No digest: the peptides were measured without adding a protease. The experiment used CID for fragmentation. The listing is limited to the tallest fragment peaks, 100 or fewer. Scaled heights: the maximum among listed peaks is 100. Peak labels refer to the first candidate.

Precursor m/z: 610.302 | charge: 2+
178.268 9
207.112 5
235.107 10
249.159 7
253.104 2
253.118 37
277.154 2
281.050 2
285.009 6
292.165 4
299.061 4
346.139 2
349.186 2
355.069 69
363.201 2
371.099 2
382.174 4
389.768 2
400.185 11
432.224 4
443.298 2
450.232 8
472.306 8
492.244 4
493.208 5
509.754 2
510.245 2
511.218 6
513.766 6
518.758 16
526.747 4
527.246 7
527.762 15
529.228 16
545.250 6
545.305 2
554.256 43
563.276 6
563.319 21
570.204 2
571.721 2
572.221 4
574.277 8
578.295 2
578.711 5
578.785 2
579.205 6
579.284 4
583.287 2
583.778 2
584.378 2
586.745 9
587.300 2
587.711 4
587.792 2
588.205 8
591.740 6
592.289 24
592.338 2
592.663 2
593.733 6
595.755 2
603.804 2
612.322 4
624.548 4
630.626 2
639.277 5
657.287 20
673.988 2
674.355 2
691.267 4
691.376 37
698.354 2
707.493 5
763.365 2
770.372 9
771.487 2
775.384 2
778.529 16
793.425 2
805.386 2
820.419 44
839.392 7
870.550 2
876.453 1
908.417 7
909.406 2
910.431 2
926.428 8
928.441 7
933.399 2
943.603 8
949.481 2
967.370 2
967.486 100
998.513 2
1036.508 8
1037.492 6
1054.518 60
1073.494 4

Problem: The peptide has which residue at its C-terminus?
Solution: The residue is phenylalanine (F).

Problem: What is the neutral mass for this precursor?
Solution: Multiplying (m/z − 1.00728) by 2 gives a neutral mass of 1218.589 Da.

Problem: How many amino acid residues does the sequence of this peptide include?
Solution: Length: 10 residues.

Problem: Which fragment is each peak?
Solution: 253.118 [y2 +SF] | 400.185 [y3 +F] | 529.228 [y4 +E] | 657.287 [y5 +Q] | 770.372 [y6 +L] | 928.441 [y8 +GT] | 292.165 [b2 +KY] | 349.186 [b3 +G] | 450.232 [b4 +T] | 563.319 [b5 +L] | 691.376 [b6 +Q] | 820.419 [b7 +E] | 967.486 [b8 +F] | 1054.518 [b9 +S] | 527.762 [b9++] | 235.107 [y2-H2O] | 382.174 [y3-H2O] | 511.218 [y4-H2O] | 639.277 [y5-H2O] | 910.431 [y8-H2O] | 1073.494 [y9-H2O] | 432.224 [b4-H2O] | 545.305 [b5-H2O] | 674.355 [b6-NH3] | 949.481 [b8-H2O] | 1036.508 [b9-H2O] | 1037.492 [b9-NH3] | 518.758 [b9-H2O++]

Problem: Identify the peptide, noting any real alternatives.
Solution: KYGTLQEFSF
Chance of being right: 99%
Could also be: none found

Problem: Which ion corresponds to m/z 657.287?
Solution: The peak at m/z 657.287 belongs to y5, i.e. the last 5 residues (QEFSF), charge 1+.

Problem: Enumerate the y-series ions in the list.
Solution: y2, y3, y4, y5, y6 and y8.